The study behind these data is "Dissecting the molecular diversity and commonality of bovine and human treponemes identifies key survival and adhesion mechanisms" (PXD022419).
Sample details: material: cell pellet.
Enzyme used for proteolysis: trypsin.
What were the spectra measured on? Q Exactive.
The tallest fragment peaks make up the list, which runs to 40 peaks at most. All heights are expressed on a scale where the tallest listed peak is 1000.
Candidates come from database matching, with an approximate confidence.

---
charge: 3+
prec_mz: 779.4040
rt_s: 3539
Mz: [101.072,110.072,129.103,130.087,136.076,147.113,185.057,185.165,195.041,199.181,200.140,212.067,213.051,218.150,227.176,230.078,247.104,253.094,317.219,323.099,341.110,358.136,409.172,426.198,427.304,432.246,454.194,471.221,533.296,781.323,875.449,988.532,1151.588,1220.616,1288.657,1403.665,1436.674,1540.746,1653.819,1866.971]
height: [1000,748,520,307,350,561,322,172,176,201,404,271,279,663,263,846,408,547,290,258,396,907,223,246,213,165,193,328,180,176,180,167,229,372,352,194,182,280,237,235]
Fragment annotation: [(147.113, "y1"), (218.150, "y2"), (317.219, "y3"), (432.246, "y4"), (533.296, "y5"), (875.449, "y8"), (988.532, "y9"), (1151.588, "y10"), (1288.657, "y11"), (1540.746, "y13"), (1653.819, "y14"), (230.078, "b2"), (358.136, "b3"), (471.221, "b4"), (129.103, "y1-H2O"), (130.087, "y1-NH3"), (200.140, "y2-H2O"), (212.067, "b2-H2O"), (213.051, "b2-NH3"), (341.110, "b3-NH3"), (454.194, "b4-NH3"), (199.181, "internal LI-CO"), (227.176, "internal LI"), (253.094, "internal HD"), (101.072, "imm Q"), (110.072, "imm H"), (136.076, "imm Y")]
Peptide call: DNQLIVIHDHYLDNLTDVAK
Probability: 0.99
PTMs: none
Chemical formula: C103H162N28O34
Calculated mass: 2335.1808 Da
Precursor error: +4.0 ppm
Bond coverage: 14 of 19
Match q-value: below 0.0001